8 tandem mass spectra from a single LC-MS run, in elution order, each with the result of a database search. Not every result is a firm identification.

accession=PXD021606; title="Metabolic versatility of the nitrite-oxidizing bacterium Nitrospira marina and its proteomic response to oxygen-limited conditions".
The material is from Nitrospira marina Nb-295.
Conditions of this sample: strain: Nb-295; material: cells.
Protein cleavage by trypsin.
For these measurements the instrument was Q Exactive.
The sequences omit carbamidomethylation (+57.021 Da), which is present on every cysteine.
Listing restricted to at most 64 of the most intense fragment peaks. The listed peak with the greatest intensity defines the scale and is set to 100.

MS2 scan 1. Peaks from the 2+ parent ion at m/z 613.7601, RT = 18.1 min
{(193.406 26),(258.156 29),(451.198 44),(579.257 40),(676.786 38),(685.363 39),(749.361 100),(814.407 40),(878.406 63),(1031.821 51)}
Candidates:
#1 NSM[Oxidation]EGLQEM[Oxidation]R (confidence 90%)
Annotated peaks:
- 749.36: y6
- 878.41: y7
- 451.20: y3
- 814.41: y7-CH4SO
- 579.26: y4
- 685.36: y6-CH4SO
- 258.16: y2-CH4SO

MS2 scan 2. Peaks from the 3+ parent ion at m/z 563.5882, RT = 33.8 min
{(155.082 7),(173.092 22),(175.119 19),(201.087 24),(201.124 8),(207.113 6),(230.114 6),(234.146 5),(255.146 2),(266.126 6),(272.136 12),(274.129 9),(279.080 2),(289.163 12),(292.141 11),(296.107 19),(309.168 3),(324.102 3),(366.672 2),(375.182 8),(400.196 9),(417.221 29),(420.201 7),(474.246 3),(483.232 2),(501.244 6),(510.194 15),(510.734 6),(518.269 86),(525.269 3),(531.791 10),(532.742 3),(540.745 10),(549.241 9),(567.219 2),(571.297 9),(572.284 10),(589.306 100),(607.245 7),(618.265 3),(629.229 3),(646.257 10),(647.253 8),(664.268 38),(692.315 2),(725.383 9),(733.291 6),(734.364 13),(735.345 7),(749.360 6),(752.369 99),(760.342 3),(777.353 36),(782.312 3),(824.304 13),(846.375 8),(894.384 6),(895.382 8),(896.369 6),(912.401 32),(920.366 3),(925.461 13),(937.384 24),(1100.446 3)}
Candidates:
#1 GPHQEDICYATQNR (confidence 99%)
Annotated peaks:
- 589.31: y5
- 752.37: y6
- 518.27: y4
- 664.27: b6
- 777.35: b7
- 912.40: y7
- 417.22: y3
- 937.38: b8
- 173.09: int(AT)
- 296.11: int(CY-CO)
- 175.12: y1
- 510.19: int(HQED)
- 734.36: y6-H2O
- 289.16: y2
- 272.14: y2-NH3
- 292.14: b3
- 646.26: b6-H2O
- 572.28: y5-NH3
- 400.20: y3-NH3
- 571.30: y5-H2O
- 549.24: b5
- 274.13: b3-H2O
- 895.38: y7-NH3
- 607.25: int(PHQED)
- 420.20: b4
- 155.08: b2
- 735.35: y6-NH3
- 749.36: a7
- 894.38: y7-H2O
- 266.13: int(HQ)
- 230.11: int(TQ)
- 501.24: y4-NH3
- 324.10: int(CY)
- 1100.45: b9
- 920.37: b8-NH3

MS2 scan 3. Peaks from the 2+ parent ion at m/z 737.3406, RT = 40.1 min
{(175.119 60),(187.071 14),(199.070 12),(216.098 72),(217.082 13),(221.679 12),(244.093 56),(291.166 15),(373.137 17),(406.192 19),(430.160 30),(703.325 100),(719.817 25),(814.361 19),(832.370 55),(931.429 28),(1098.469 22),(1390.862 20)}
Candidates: unknown

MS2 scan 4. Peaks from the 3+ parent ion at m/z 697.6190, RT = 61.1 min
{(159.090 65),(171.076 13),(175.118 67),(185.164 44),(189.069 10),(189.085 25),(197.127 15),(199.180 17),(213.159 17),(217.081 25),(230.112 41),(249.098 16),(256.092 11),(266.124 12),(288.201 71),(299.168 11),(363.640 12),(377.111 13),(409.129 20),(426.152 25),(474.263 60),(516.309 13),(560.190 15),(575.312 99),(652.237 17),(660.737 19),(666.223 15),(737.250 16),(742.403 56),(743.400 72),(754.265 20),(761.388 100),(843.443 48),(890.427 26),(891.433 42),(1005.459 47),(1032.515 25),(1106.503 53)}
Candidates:
#1 QHCPCAACTDEWTGELR (confidence 99%)
Annotated peaks:
- 761.39: y6
- 575.31: y5
- 288.20: y2
- 175.12: y1
- 159.09: imm W
- 474.26: y4
- 1106.50: y9
- 1005.46: y8
- 890.43: y7
- 189.09: int(TD-CO)
- 217.08: int(TD)
- 426.15: b3
- 754.27: b6
- 409.13: b3-NH3
- 737.25: b6-NH3
- 249.10: b2-NH3
- 560.19: int(PCAAC)
- 377.11: int(CTD)
- 266.12: b2

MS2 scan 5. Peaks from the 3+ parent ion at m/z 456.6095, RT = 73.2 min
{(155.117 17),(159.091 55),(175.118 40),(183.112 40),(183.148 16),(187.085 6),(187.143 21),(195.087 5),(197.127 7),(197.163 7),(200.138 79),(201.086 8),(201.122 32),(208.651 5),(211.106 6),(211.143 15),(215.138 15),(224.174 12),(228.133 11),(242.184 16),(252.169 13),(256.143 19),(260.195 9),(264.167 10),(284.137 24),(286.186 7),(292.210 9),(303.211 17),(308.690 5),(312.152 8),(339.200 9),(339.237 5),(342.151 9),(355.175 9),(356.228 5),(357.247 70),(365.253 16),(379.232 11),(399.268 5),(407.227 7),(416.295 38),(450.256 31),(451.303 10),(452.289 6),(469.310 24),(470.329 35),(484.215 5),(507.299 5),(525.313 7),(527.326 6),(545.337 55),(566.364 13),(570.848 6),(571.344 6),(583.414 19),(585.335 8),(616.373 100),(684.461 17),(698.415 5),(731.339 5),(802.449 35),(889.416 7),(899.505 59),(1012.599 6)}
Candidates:
#1 NIKLPWAEIKR (confidence 99%)
Annotated peaks:
- 616.37: y5
- 200.14: a2
- 899.51: y7
- 545.34: y4
- 159.09: imm W
- 175.12: y1
- 416.30: y3
- 802.45: y6
- 450.26: y7²⁺
- 469.31: b4
- 284.14: int(PW)
- 256.14: int(PW-CO)
- 303.21: y2
- 183.15: int(LP-CO)
- 242.18: int(IK)
- 211.14: int(LP)
- 566.36: b5
- 228.13: b2
- 264.17: y4-H2O²⁺
- 451.30: b4-H2O
- 339.20: b3-NH3
- 355.18: int(PWA)
- 201.09: int(AE)
- 525.31: int(KLPW)
- 286.19: y2-NH3
- 211.11: b2-NH3
- 571.34: y9²⁺+i
- 570.85: y9²⁺
- 527.33: y4-H2O
- 452.29: b4-NH3
- 208.65: y3²⁺
- 308.69: y5²⁺
- 484.22: int(PWAE)
- 399.27: y3-NH3
- 339.24: int(KLP)
- 356.23: b3

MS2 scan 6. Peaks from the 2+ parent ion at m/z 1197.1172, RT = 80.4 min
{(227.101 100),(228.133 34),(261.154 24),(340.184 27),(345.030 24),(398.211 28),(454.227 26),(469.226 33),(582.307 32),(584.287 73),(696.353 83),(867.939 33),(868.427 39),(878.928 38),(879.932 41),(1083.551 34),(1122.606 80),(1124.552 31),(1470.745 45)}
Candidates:
#1 INPEIEINPNHPNLTIWHNK (confidence 90%)
Annotated peaks:
- 227.10: int(PE)
- 696.35: b6
- 1122.61: y9
- 584.29: y4
- 1470.75: y12
- 1083.55: y18²⁺
- 228.13: b2
- 469.23: int(PEIE)
- 582.31: int(PEIEI)
- 398.21: y3
- 340.18: int(PEI)
- 454.23: b4
- 261.15: y2

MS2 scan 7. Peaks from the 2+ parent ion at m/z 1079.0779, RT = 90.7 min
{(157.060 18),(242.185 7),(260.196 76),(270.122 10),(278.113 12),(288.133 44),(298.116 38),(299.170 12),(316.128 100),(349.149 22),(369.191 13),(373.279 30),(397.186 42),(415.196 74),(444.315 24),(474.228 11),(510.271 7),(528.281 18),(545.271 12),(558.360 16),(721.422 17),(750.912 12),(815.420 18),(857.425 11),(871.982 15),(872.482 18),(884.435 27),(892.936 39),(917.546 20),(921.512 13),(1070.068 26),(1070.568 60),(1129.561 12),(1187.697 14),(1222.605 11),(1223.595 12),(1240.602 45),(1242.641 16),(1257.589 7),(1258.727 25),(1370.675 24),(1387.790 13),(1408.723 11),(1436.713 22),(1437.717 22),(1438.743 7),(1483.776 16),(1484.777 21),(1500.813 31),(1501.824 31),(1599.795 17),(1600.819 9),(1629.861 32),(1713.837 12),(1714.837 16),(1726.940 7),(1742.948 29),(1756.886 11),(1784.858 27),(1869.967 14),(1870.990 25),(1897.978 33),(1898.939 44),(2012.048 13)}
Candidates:
#1 EWVLENQANRPVYNALLK (confidence 99%)
Annotated peaks:
- 316.13: b2
- 260.20: y2
- 415.20: b3
- 1070.57: precursor-NH3²⁺
- 1240.60: b10
- 288.13: a2
- 397.19: b3-H2O
- 892.94: b15²⁺
- 298.12: b2-H2O
- 1897.98: b16
- 1629.86: y14
- 1501.82: y13+i
- 1500.81: y13
- 373.28: y3
- 1742.95: y15
- 884.44: b15-NH3²⁺
- 1784.86: b15
- 1070.07: precursor-H2O²⁺
- 1258.73: y11
- 444.32: y4
- 349.15: int(YNA)
- 1437.72: b12+i
- 1436.71: b12
- 1484.78: y13-NH3+i
- 917.55: y8
- 872.48: y15²⁺+i
- 528.28: b4
- 721.42: y6
- 1599.80: b13
- 558.36: y5
- 1714.84: b14+i
- 1483.78: y13-NH3
- 871.98: y15²⁺
- 1187.70: y10
- 921.51: y16²⁺
- 1713.84: b14
- 299.17: int(NAL)
- 278.11: int(YN)
- 750.91: y13²⁺
- 1223.60: b10-NH3
- 545.27: int(PVYNA)
- 857.43: b14²⁺
- 1408.72: a12
- 1222.61: b10-H2O
- 242.19: y2-H2O
- 510.27: b4-H2O

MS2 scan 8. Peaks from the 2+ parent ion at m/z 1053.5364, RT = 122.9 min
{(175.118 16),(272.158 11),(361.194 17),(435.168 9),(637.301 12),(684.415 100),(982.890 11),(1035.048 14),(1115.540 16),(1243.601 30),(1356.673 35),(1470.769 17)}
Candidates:
#1 IASMSFLLQNSDDPIIWR (confidence 90%)
Annotated peaks:
- 684.42: y5
- 1356.67: y11
- 1243.60: y10
- 361.19: y2
- 1115.54: y9
- 175.12: y1
- 637.30: b6
- 272.16: b3